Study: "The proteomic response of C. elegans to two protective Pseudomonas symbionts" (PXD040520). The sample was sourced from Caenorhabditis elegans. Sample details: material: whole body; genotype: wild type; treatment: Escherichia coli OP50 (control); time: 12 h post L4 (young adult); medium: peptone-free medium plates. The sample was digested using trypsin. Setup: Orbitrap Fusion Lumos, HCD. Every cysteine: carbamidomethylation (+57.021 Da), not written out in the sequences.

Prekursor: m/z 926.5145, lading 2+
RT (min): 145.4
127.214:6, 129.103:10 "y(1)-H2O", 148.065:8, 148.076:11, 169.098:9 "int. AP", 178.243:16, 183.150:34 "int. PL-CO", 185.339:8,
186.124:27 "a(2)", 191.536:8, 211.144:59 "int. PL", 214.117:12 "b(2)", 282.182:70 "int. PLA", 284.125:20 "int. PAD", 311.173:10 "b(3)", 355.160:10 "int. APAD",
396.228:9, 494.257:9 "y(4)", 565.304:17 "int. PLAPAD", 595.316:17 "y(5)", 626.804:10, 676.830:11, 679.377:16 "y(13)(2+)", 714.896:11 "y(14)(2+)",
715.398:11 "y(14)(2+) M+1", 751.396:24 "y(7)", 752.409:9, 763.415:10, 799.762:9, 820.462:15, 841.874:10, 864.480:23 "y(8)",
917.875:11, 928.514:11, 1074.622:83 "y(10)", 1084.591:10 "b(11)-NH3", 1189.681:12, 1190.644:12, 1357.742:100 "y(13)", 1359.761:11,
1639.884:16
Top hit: NVPLAPADPILGVTEAFK
Confidence: firm, 99%
PTMs: none; Formula: C86H138N20O25; Protein match: Aspartate aminotransferase (got-2.1, O01804); Taxon: Caenorhabditis elegans; Measured neutral mass: 1851.014 Da